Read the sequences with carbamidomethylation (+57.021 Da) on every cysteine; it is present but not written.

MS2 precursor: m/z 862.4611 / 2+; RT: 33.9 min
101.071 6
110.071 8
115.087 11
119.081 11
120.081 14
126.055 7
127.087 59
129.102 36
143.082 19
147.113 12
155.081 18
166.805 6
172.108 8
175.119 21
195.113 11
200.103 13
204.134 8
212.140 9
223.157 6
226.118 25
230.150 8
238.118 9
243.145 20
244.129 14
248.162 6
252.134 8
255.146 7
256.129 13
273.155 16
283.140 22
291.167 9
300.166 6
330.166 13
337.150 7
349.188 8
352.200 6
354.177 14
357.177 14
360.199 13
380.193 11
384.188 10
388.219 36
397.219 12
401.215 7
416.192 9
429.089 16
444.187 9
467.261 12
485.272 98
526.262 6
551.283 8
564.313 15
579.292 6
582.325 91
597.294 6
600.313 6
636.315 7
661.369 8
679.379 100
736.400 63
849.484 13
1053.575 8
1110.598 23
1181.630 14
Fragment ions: 679.379 (y7) | 485.272 (y5) | 582.325 (y6) | 736.400 (y8) | 127.087 (internal GP-28) | 388.219 (y4) | 129.102 (y1-18) | 226.118 (b3-18) | 1110.598 (y12) | 143.082 (b2) | 155.081 (internal GP) | 273.155 (y3-18) | 564.313 (y6-18) | 120.081 (imm. F) | 244.129 (b3) | 1181.630 (y13) | 849.484 (y9) | 200.103 (internal QA) | 147.113 (y1) | 467.261 (y5-18) | 397.219 (b4-18) | 195.113 (internal PP) | 115.087 (a2) | 291.167 (y3) | 252.134 (internal GPP) | 1053.575 (y11) | 204.134 (y2) | 661.369 (y7-18) | 349.188 (internal GPPP) | 172.108 (internal QA-28) | 401.215 (internal TK[+43.0058]Q) | 101.071 (imm. Q) | 300.166 (internal K[+43.0058]Q) | 526.262 (b5-17) | 597.294 (b6-17)
Peptide matches:
#1 AATK[+43.0058]QAGGFLGPPPPSGK - 55%
#2 [+43.0058]-AATKQAGGFLGPPPPSGK - 40%
The peaks do not settle the modification site.
Taxon: Homo sapiens
Neutral mass: 1722.908 Da

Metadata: The sample comes from Homo sapiens. Experimental condition: clinical group: histologically normal; time: adult; material: monocytes; extract: SDS-PAGE gel protein fractionation; method: gel fractionation, LTQ Orbitrap Velos; fraction: 08. Digestion protease: trypsin. For these spectra the fragmentation method was HCD.